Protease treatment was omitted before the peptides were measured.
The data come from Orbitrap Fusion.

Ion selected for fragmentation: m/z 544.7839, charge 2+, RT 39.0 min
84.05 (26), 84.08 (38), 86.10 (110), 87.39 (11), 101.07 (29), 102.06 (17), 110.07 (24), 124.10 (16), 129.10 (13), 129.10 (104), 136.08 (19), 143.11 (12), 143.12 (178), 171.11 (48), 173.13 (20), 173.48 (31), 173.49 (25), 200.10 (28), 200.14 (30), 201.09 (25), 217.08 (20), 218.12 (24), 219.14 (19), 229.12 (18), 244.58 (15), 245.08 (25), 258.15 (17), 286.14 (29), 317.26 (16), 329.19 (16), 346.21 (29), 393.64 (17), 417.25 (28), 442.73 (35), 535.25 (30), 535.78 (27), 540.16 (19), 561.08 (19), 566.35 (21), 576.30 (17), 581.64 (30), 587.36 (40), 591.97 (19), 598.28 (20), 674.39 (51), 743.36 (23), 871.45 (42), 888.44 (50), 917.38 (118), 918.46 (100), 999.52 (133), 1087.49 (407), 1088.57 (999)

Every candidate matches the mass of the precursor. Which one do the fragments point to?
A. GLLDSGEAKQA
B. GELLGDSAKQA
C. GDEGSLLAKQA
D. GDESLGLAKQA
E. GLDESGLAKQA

E - GLDESGLAKQA.

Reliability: 0.99
What each peak is: 84.05 is Imm-E-H2O, 84.08 is Imm-K-NH3, 86.10 is Imm-L/I, 101.07 is Imm-Q, 102.06 is Imm-E, 143.12 is a2+, 171.11 is b2+, 200.10 is y2-H2O+, 201.09 is y2-NH3+, 218.12 is y2+, 258.15 is a3+, 286.14 is b3+, 329.19 is y3-NH3+, 346.21 is y3+, 417.25 is y4+, 535.78 is parent-H2O++, 587.36 is y6+, 674.39 is y7+, 743.36 is b8+, 871.45 is b9+, 918.46 is y9+, 999.52 is b10+, 1088.57 is parent+